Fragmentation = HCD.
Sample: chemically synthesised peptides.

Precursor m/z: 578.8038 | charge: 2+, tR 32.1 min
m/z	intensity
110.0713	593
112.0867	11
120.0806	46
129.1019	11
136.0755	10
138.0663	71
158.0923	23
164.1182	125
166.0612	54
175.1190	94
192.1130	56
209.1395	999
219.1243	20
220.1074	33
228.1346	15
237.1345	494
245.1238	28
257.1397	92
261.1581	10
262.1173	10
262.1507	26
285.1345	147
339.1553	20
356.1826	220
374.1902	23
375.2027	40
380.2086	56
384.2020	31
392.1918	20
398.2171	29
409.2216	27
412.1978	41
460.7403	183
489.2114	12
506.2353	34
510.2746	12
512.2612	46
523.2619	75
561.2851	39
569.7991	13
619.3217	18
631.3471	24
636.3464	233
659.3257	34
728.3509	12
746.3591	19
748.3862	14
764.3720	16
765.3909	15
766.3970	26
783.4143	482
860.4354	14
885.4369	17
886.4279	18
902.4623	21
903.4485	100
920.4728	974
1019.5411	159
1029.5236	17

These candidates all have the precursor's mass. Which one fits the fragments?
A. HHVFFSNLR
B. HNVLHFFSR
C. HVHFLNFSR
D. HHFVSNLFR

C (HVHFLNFSR).

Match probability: 99%
Marked peaks:
- 110.07: H immonium
- 112.09: R-NH3 immonium
- 120.08: F immonium
- 158.09: y1-NH3
- 175.12: y1
- 209.14: a2
- 219.12: b2-H2O
- 228.13: int LN
- 237.13: b2
- 245.12: y2-NH3
- 257.14: int HF-CO
- 261.16: int FL
- 262.12: int NF
- 262.15: y2
- 285.13: int HF
- 356.18: b3-H2O
- 374.19: b3
- 375.20: int FLN
- 384.20: int VHF
- 392.19: y3-NH3
- 398.22: int HFL
- 409.22: y3
- 460.74: y7++
- 506.24: y4-NH3
- 510.27: y8++
- 512.26: int HFLN
- 523.26: y4
- 569.80: precursor-H2O++
- 619.32: y5-NH3
- 636.35: y5
- 748.39: b6
- 783.41: y6
- 902.46: y7-H2O
- 903.45: y7-NH3
- 920.47: y7
- 1019.54: y8